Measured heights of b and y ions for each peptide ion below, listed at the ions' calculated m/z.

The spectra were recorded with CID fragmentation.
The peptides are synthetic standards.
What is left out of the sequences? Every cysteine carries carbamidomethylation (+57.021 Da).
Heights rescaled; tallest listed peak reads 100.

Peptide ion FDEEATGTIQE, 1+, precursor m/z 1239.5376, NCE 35
521.188 4 b4
547.272 9 y5
592.225 4 b5
648.320 33 y6
693.273 9 b6
719.357 18 y7
750.294 7 b7
848.400 4 y8
851.342 36 b8
964.426 100 b9
977.442 9 y9
1092.484 56 b10

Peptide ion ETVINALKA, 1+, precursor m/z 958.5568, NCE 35
330.166 6 b3
331.234 3 y3
402.271 18 y4
443.250 6 b4
516.314 47 y5
557.293 6 b5
628.330 100 b6
629.398 38 y6
728.466 15 y7
741.414 91 b7
829.514 21 y8
869.509 62 b8

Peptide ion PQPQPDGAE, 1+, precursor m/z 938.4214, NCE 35
451.230 9 b4
488.199 32 y5
548.283 1 b5
663.310 12 b6
713.310 100 y7
720.331 14 b7
791.368 29 b8
841.369 1 y8

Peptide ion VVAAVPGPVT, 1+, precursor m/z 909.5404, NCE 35
316.187 2 y3
341.218 2 b4
440.287 3 b5
470.261 100 y5
569.329 5 y6
594.361 2 b7
640.366 2 y7
691.414 2 b8
790.482 12 b9

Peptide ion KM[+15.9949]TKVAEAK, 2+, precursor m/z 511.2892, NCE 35
147.113 7 y1
209.618 2 y4++
218.150 3 y2
259.153 14 y5++
276.138 59 b2
302.678 8 b5++
323.200 2 y6++
338.197 4 b6++
347.193 7 y3
373.724 12 y7++
377.185 2 b3
402.718 33 b7++
418.230 46 y4
438.236 12 b8++
447.242 38 y8++
505.280 28 b4
517.298 2 y5
604.349 8 b5
645.393 4 y6
675.386 10 b6
746.441 100 y7
804.428 2 b7
875.466 35 b8
893.476 43 y8

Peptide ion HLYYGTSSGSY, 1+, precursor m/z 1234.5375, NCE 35
414.214 6 b3
500.199 4 y5
577.277 19 b4
601.246 4 y6
634.298 12 b5
658.268 6 y7
735.346 17 b6
821.331 28 y8
822.378 16 b7
909.410 17 b8
966.432 34 b9
984.395 43 y9
1053.464 100 b10
1097.479 4 y10

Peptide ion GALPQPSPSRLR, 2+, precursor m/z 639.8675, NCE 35
242.150 2 b3
288.203 4 y2
339.203 3 b4
406.741 16 y7++
467.261 3 b5
470.770 2 y8++
519.296 100 y9++
531.336 1 y4
575.838 13 y10++
611.357 9 y11++
628.389 9 y5
715.421 3 y6
812.474 35 y7
940.532 3 y8
991.532 5 b10
1037.585 10 y9
1104.616 13 b11

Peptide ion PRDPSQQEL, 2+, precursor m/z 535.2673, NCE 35
254.161 10 b2
261.145 3 y2
369.188 15 b3
389.203 6 y3
405.199 15 b7++
466.241 2 b4
469.720 100 b8++
517.262 18 y4
553.273 10 b5
681.331 28 b6
701.346 9 y6
809.390 26 b7
816.373 8 y7
938.433 5 b8